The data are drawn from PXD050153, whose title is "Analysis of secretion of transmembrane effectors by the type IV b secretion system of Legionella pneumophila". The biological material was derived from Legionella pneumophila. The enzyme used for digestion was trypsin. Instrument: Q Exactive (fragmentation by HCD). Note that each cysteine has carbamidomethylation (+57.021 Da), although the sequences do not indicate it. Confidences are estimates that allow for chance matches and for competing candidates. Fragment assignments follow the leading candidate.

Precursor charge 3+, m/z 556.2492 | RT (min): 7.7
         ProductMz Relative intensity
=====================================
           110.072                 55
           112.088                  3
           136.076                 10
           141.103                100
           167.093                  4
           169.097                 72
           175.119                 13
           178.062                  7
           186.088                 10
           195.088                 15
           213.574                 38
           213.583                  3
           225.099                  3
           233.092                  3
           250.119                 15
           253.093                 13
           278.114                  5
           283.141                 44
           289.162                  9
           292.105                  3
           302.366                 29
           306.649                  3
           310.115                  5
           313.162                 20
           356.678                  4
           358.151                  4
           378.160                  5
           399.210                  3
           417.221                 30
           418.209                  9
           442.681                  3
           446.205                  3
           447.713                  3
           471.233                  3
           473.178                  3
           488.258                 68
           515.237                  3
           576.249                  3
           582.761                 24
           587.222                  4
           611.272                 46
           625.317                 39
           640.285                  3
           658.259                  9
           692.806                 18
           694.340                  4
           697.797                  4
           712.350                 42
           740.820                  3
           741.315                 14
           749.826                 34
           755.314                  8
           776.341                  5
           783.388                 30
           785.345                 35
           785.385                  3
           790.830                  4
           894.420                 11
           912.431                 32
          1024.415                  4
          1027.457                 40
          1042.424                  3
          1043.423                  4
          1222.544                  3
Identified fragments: y1 at 175.119 | y2 at 289.162 | y3 at 417.221 | y4 at 488.258 | y5 at 625.317 | y5++ at 313.162 | y6 at 712.350 | y6++ at 356.678 | y7 at 783.388 | y8 at 912.431 | y9 at 1027.457 | y10++ at 582.761 | y11++ at 611.272 | y12++ at 692.806 | y13++ at 749.826 | y14++ at 785.345 | b2 at 169.097 | b3 at 283.141 | b4 at 446.205 | b6 at 640.285 | b7 at 755.314 | b7++ at 378.160 | b8++ at 442.681 | b10 at 1042.424 | y3-H2O at 399.210 | y4-NH3 at 471.233 | y6-H2O at 694.340 | y8-H2O at 894.420 | y8-H2O++ at 447.713 | y13-H2O++ at 740.820 | y13-NH3++ at 741.315 | y14-H2O++ at 776.341 | b10-H2O at 1024.415 | a2 at 141.103 | a4 at 418.209 | internal GH-CO at 167.093 | internal AN at 186.088 | internal GH at 195.088 | internal SH at 225.099 | internal NY-CO at 250.119 | internal HD at 253.093 | internal NY at 278.114 | internal GHD at 310.115 | internal YGH at 358.151 | internal YGHD at 473.178 | Imm-H at 110.072 | Imm-R-NH3 at 112.088 | Imm-Y at 136.076
Matches: {"PANYGHDEASHAQNR": "99%"}
Mods: none
Theoretical neutral mass: 1665.7244 Da
Precursor error: +0.8 ppm
Explained intensity: 88%
Backbone bonds with an ion: 14 of 14
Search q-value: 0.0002
From protein: Peptidoglycan-associated lipoprotein (pal, P26493)